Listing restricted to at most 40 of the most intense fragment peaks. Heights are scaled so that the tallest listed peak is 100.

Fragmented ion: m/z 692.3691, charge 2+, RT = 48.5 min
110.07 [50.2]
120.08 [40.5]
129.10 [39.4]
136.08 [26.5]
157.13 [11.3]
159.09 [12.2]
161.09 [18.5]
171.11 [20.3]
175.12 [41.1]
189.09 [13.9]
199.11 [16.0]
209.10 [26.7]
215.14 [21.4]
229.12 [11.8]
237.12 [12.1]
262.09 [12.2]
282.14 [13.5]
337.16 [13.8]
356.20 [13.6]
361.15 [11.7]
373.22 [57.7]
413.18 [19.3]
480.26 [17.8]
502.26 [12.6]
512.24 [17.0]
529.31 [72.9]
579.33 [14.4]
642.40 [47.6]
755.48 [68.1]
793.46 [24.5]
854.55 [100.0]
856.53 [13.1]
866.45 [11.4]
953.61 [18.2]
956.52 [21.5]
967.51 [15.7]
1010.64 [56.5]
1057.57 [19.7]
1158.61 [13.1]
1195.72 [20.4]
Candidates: {"GAPTTYTLVGTFR": "99%"}
PTMs: none; Chemical formula: C63H98N16O19; Bond coverage: 7 of 12; Protein: ABC transport system integral membrane protein (FRAAL2863, Q0RLU7); Protein positions: 170-182; Order taken from the database: G1-P3, T7-L8, G10-F12
What each peak is:
110.07 [50.2] n/a
120.08 [40.5] F immonium
129.10 [39.4] n/a
136.08 [26.5] Y immonium
157.13 [11.3] n/a
159.09 [12.2] n/a
161.09 [18.5] n/a
171.11 [20.3] n/a
175.12 [41.1] y1
189.09 [13.9] n/a
199.11 [16.0] n/a
209.10 [26.7] n/a
215.14 [21.4] n/a
229.12 [11.8] n/a
237.12 [12.1] n/a
262.09 [12.2] n/a
282.14 [13.5] n/a
337.16 [13.8] n/a
356.20 [13.6] n/a
361.15 [11.7] n/a
373.22 [57.7] n/a
413.18 [19.3] n/a
480.26 [17.8] y4
502.26 [12.6] n/a
512.24 [17.0] n/a
529.31 [72.9] n/a
579.33 [14.4] y5
642.40 [47.6] n/a
755.48 [68.1] n/a
793.46 [24.5] y7
854.55 [100.0] n/a
856.53 [13.1] n/a
866.45 [11.4] n/a
953.61 [18.2] n/a
956.52 [21.5] y8
967.51 [15.7] n/a
1010.64 [56.5] n/a
1057.57 [19.7] y9
1158.61 [13.1] y10
1195.72 [20.4] n/a

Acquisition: Sampled organism(s): Frankia alni ACN14a. Sample details: strain: ACN14a. The peptides result from digestion with trypsin. Data were collected on Q Exactive.